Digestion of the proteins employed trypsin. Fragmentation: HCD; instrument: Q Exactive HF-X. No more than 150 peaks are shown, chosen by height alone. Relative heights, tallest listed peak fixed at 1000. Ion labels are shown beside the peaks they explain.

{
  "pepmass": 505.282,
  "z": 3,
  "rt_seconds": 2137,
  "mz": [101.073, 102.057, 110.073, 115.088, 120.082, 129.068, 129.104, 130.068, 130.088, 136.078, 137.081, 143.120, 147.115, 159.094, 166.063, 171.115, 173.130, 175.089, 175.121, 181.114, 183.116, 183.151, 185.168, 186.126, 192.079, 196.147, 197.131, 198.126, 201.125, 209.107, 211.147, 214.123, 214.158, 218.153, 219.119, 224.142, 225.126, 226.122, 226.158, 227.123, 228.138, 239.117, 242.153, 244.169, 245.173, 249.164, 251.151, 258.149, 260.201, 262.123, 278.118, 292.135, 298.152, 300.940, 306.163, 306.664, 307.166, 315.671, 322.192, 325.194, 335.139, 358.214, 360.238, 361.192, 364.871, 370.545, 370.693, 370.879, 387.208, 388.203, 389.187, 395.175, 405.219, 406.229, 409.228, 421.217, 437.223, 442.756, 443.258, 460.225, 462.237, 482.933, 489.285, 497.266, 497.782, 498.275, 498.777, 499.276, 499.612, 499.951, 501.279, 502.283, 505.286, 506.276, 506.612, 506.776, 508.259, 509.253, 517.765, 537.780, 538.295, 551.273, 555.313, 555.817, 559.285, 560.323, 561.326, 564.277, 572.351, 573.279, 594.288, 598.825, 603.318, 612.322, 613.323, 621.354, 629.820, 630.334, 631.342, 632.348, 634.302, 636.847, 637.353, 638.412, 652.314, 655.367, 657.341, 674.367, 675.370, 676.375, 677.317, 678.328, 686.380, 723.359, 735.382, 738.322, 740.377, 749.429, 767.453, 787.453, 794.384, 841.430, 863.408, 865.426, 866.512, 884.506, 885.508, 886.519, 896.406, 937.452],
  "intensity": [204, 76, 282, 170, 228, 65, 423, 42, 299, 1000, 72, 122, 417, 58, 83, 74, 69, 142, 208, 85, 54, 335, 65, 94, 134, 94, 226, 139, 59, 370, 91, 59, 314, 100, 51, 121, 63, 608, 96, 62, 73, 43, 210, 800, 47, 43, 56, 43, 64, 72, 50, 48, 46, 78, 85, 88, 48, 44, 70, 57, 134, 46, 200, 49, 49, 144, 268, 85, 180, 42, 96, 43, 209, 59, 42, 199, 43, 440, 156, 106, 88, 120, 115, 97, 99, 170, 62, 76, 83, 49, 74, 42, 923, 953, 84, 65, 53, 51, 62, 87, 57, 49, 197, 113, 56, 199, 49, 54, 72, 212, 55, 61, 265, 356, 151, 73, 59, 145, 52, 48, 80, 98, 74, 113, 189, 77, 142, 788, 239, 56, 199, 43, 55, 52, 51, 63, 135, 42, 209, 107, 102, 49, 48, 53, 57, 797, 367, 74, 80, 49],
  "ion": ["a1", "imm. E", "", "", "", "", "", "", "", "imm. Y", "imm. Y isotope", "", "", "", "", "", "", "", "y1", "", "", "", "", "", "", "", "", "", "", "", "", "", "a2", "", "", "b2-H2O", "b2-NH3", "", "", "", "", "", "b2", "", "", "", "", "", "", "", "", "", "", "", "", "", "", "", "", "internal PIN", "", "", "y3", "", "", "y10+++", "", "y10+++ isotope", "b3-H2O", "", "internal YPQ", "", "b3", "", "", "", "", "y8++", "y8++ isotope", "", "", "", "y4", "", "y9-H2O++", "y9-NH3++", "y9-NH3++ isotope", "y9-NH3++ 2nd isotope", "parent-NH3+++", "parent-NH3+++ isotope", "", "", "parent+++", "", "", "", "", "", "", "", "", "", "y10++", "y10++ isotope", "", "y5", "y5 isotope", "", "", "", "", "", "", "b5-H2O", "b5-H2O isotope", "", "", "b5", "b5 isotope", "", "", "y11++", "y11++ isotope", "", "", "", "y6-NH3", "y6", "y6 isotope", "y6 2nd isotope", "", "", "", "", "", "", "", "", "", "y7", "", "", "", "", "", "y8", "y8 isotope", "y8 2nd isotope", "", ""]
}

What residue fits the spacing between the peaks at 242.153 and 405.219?
The separation is 163.066, consistent with tyrosine (Y) at residue mass 163.063.

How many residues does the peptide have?
Number of residues: 13.

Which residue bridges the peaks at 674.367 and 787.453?
gap=113.086; residue=leucine or isoleucine (L/I); residue mass=113.084

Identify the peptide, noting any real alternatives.
QLYPQPINAEGKR
Estimated confidence: very strong, 99%
Lower-ranked matches: none close